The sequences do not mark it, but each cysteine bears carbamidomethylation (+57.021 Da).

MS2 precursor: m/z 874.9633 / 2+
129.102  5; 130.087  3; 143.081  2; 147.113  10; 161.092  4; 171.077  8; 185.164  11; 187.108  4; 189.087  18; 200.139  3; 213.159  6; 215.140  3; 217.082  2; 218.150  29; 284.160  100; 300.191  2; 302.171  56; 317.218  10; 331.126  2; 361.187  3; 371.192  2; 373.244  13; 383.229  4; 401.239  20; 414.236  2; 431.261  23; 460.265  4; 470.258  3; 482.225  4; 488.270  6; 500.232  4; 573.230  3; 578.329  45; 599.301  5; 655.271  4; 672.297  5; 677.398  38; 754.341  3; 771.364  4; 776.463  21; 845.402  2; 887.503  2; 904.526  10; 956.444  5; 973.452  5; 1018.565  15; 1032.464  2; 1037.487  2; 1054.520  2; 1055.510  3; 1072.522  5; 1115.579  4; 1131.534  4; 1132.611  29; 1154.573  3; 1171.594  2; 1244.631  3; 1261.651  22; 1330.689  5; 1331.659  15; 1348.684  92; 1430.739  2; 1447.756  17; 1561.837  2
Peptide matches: {"STLVSENNQVVFNVAK": 0.99}
Mods: none
Elemental formula: C76H125N21O26
Monoisotopic mass: 1747.9105 Da
Precursor mass error: +0.9 ppm
Share of listed intensity explained: 92%
Cleavages seen: 14 of 15
Order not shown by the fragments: S1-T2
Assigned peaks:
284.160,b3-H2O+
1348.684,y12+
302.171,b3+
578.329,y5+
677.398,y6+
218.150,y2+
1132.611,y10+
431.261,y4+
1261.651,y11+
776.463,y7+
401.239,b4+
189.087,b2+
1447.756,y13+
1331.659,y12-NH3+
1018.565,y9+
373.244,a4+
185.164,int LV-CO
904.526,y8+
147.113,y1+
317.218,y3+
171.077,b2-H2O+
488.270,b5+
213.159,int LV
1072.522,b10+
129.102,y1-H2O+
599.301,b6-H2O+
973.452,b9+
161.092,a2+
383.229,b4-H2O+
187.108,int VS
1115.579,y10-NH3+
361.187,int VFN
1244.631,y11-NH3+
470.258,b5-H2O+
130.087,y1-NH3+
200.139,y2-H2O+
215.140,int TL
1154.573,b11-NH3+
331.126,int SEN
414.236,y4-NH3+
887.503,y8-NH3+
300.191,y3-NH3+
1171.594,b11+
217.082,int SE
1054.520,b10-H2O+
845.402,b8+

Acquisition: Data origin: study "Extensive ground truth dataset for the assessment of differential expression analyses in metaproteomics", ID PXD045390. Protein cleavage by trypsin. Fragmentation by HCD; spectra measured on Orbitrap Exploris 480.